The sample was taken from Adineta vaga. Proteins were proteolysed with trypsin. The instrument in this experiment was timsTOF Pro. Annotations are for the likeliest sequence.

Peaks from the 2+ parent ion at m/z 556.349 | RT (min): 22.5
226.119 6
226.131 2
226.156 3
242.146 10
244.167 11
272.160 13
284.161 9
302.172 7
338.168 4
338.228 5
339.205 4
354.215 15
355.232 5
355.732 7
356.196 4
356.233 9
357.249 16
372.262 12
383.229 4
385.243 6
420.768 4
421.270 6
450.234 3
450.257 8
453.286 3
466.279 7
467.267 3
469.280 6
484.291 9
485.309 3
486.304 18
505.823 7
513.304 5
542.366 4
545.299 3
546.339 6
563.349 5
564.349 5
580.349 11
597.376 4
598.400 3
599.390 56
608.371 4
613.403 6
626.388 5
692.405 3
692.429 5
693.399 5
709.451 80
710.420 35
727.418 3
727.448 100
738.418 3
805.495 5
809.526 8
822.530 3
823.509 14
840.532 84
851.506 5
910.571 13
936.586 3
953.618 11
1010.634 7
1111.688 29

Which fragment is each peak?
244.17 y(2), 372.26 y(3), 486.30 y(4), 599.39 y(5), 727.45 y(6), 840.53 y(7), 420.77 y(7) 2+, 953.62 y(8), 1010.63 y(9), 505.82 y(9) 2+, 272.16 b(3), 385.24 b(4), 513.30 b(5), 626.39 b(6), 226.16 y(2)-H2O, 355.23 y(3)-NH3, 469.28 y(4)-NH3, 710.42 y(6)-NH3, 823.51 y(7)-NH3, 936.59 y(8)-NH3, 608.37 b(6)-H2O, 851.51 b(8)-NH3, 357.25 a(4), 485.31 a(5), 1111.69 precursor, 356.20 QLN internal, 356.23 LNK internal, 453.29 LNKP internal, 484.29 QLNK internal

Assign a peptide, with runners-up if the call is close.
* TGIIQLNKPK [secure]

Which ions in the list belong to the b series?
b3, b4, b5 and b6.

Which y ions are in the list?
y2, y3, y4, y5, y6, y7, y8 and y9.

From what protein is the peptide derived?
3-hydroxyisobutyryl-CoA hydrolase, mitochondrial (OKA104_LOCUS20622, A0A814JL34, Adineta steineri), residues 75 to 84; it is shared, with other genes numbering 4.